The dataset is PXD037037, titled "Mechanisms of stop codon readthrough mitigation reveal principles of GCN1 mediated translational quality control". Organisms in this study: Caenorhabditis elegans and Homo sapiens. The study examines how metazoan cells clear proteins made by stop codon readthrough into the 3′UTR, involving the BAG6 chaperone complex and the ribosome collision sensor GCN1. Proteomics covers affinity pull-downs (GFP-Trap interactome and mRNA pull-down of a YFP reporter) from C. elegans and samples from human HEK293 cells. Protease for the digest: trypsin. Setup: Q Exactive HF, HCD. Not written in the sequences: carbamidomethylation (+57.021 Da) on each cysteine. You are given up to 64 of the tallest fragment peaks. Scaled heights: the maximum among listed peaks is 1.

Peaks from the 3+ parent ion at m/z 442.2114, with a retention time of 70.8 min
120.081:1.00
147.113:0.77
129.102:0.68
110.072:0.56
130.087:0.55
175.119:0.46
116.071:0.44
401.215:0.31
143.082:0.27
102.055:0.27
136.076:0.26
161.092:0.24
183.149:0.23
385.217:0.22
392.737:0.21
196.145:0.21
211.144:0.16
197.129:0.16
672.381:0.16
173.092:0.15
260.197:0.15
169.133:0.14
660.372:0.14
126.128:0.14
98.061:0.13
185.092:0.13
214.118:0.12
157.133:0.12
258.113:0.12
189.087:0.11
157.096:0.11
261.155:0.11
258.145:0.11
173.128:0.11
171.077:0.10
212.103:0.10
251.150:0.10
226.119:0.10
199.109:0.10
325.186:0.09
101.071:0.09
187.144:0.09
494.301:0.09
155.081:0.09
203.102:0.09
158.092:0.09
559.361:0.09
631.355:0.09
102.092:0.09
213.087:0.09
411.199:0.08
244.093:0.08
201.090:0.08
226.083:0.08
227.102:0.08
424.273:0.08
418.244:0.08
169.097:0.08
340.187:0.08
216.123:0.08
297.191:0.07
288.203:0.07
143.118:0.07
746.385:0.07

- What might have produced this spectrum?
  1) STENFDHSFLK - high

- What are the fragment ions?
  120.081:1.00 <F immonium>
147.113:0.77 <y1>
129.102:0.68 <y1-H2O>
110.072:0.56 <H immonium>
130.087:0.55 <y1-NH3>
175.119:0.46 <?>
116.071:0.44 <?>
401.215:0.31 <?>
143.082:0.27 <?>
102.055:0.27 <E immonium>
136.076:0.26 <?>
161.092:0.24 <a2>
183.149:0.23 <?>
385.217:0.22 <?>
392.737:0.21 <?>
196.145:0.21 <?>
211.144:0.16 <?>
197.129:0.16 <?>
672.381:0.16 <?>
173.092:0.15 <?>
260.197:0.15 <y2>
169.133:0.14 <?>
660.372:0.14 <?>
126.128:0.14 <?>
98.061:0.13 <?>
185.092:0.13 <?>
214.118:0.12 <?>
157.133:0.12 <?>
258.113:0.12 <?>
189.087:0.11 <b2>
157.096:0.11 <?>
261.155:0.11 <?>
258.145:0.11 <?>
173.128:0.11 <?>
171.077:0.10 <b2-H2O>
212.103:0.10 <?>
251.150:0.10 <?>
226.119:0.10 <?>
199.109:0.10 <?>
325.186:0.09 <?>
101.071:0.09 <?>
187.144:0.09 <?>
494.301:0.09 <y4>
155.081:0.09 <?>
203.102:0.09 <?>
158.092:0.09 <?>
559.361:0.09 <?>
631.355:0.09 <y5>
102.092:0.09 <?>
213.087:0.09 <?>
411.199:0.08 <?>
244.093:0.08 <?>
201.090:0.08 <?>
226.083:0.08 <?>
227.102:0.08 <?>
424.273:0.08 <?>
418.244:0.08 <?>
169.097:0.08 <?>
340.187:0.08 <?>
216.123:0.08 <?>
297.191:0.07 <?>
288.203:0.07 <?>
143.118:0.07 <?>
746.385:0.07 <y6>

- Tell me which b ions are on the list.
  b2.

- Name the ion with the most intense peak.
  m/z 120.081 = F immonium; the immonium ion of phenylalanine.

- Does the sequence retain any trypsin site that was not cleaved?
  None present.

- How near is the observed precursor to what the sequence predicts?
  Compared with the calculated m/z (442.2105), the error amounts to +2.1 ppm.